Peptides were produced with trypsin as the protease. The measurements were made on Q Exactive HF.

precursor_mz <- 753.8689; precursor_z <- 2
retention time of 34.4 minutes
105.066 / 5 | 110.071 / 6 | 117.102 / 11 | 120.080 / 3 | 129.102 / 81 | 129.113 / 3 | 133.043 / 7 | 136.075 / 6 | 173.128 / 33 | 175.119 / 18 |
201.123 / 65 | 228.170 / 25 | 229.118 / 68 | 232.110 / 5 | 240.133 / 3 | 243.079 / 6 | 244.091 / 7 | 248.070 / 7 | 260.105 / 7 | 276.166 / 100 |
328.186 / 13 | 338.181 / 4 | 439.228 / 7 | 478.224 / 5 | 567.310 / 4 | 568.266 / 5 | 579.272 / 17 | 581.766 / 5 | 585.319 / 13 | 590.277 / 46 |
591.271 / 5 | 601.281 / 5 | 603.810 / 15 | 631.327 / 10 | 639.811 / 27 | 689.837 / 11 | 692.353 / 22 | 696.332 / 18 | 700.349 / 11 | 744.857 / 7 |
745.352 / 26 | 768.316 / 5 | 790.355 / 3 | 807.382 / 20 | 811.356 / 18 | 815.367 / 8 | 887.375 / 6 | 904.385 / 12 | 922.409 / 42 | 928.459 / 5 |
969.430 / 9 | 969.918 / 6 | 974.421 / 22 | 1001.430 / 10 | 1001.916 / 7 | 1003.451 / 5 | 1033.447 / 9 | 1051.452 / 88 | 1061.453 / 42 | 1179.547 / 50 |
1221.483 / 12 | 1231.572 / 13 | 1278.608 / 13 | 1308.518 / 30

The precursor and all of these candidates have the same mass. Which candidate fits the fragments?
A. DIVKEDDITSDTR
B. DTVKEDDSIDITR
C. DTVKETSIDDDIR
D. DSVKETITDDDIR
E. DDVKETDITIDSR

Answer: A

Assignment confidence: secure, 99%
Ion assignments: 175.119 = y1, 276.166 = y2, 478.224 = y4, 579.272 = y5, 692.353 = y6, 807.382 = y7, 922.409 = y8, 1051.452 = y9, 1179.547 = y10, 590.277 = y10^2, 1278.608 = y11, 639.811 = y11^2, 229.118 = b2, 328.186 = b3, 585.319 = b5, 700.349 = b6, 928.459 = b8, 1231.572 = b11, 790.355 = y7-NH3, 1033.447 = y9-H2O, 581.766 = y10-NH3^2, 567.310 = b5-H2O, 201.123 = a2, 744.857 = precursor-H2O^2, 745.352 = precursor-NH3^2, 228.170 = VK internal, 129.113 = Imm-R
Likely interfering peptide: SLSC(+57.02)SYDQETYR (2+, m/z 754.82): 338.181 = y2, 439.228 = y3, 696.332 = y5, 811.356 = y6, 974.421 = y7, 1061.453 = y8, 1221.483 = y9, 1308.518 = y10